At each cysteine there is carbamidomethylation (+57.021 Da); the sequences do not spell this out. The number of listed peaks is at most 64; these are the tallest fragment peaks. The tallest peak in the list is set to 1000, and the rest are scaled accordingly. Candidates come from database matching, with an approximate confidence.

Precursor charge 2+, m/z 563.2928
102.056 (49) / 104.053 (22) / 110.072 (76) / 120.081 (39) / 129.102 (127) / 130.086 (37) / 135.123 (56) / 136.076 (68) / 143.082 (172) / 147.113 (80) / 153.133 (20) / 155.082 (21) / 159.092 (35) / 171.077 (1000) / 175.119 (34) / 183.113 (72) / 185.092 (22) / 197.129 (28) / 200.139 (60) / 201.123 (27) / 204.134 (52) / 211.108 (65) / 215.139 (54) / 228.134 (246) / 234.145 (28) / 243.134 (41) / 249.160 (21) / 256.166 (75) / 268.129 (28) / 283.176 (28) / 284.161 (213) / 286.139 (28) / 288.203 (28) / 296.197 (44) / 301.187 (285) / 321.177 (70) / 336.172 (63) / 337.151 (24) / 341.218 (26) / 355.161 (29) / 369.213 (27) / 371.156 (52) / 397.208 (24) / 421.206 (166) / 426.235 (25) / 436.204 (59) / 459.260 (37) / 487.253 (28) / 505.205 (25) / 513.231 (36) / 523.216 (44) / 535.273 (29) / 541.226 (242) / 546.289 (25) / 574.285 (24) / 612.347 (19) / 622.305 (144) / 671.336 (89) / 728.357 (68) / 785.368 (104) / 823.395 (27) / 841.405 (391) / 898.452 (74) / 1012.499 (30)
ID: LNLYSVDSSK (confidence 0.99)
Formula: C49H80N12O18; Backbone bonds with an ion: 9 of 9; Protein: Titin (Ttn, A2ASS6); Residues: 6275-6284
Ions assigned: 147.113 = y1, 234.145 = y2, 321.177 = y3, 436.204 = y4, 535.273 = y5, 622.305 = y6, 785.368 = y7, 898.452 = y8, 1012.499 = y9, 228.134 = b2, 341.218 = b3, 129.102 = y1-H2O, 130.086 = y1-NH3, 211.108 = b2-NH3, 487.253 = b4-NH3, 574.285 = b5-NH3, 200.139 = a2, 136.076 = immonium Y

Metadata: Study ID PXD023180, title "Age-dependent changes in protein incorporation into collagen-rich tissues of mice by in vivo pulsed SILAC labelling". Source species: Mus musculus. Sample conditions: treatment: pulsed SILAC heavy lysine diet. Digestion of the proteins employed trypsin. Dissociation method: HCD.